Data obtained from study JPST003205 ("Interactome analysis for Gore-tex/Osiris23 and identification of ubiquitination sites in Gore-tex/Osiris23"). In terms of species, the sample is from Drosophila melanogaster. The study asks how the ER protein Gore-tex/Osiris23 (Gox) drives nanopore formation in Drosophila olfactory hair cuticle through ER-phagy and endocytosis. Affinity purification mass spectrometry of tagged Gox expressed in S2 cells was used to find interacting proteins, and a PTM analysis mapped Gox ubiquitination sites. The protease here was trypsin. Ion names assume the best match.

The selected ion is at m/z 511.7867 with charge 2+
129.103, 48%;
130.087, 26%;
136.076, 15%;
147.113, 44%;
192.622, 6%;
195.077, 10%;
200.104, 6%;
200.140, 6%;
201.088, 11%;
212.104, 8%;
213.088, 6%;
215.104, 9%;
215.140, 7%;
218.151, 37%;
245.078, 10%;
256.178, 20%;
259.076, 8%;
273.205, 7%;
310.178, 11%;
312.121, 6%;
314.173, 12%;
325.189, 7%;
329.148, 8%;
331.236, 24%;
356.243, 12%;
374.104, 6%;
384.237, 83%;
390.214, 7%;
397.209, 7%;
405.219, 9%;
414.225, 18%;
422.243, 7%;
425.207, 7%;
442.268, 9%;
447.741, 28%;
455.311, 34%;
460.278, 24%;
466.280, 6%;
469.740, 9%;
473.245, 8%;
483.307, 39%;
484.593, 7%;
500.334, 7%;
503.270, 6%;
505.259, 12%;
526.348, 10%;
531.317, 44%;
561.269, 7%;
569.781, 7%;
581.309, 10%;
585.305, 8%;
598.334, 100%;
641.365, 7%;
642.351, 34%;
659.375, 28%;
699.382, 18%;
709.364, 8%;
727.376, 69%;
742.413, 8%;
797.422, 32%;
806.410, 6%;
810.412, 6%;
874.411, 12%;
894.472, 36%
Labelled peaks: y1-H2O = 129.103 | y1 = 147.113 | y7 = 894.472 | y6 = 797.422 | y7++ = 447.741 | y1-NH3 = 130.087 | imm Y = 136.076 | y2 = 310.178 | y3 = 473.245 | prec-NH3++ = 503.270
Candidate: KPPNIYYK
Estimated confidence: 0.99
Runners-up: nothing close
Modified residues: none
Chemical formula: C50H75N11O12
Monoisotopic mass: 1021.5597 Da
Precursor mass error: -0.8 ppm
Source protein: Guanylate binding protein 128up (128up, P32234)
Residues: 175-182
Organism: Drosophila melanogaster
Observed mass: 1021.559 Da